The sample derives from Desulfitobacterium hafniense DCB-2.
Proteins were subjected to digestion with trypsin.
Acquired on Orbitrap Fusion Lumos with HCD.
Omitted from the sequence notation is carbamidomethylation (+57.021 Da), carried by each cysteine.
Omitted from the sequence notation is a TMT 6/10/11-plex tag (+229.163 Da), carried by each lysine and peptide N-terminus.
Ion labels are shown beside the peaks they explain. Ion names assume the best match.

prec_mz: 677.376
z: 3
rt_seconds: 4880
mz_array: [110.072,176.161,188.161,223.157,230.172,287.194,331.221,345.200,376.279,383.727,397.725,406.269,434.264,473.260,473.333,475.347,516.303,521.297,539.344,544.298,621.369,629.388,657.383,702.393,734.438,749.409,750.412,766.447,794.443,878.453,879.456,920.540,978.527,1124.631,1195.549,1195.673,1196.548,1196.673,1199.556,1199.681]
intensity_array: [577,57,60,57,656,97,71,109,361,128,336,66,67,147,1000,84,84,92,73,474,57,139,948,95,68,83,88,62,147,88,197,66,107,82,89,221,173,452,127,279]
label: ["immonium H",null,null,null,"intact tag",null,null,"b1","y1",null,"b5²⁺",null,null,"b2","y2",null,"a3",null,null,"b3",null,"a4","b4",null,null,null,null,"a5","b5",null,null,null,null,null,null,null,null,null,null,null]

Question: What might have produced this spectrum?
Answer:
* DQALHIYGSDIDPK	0.99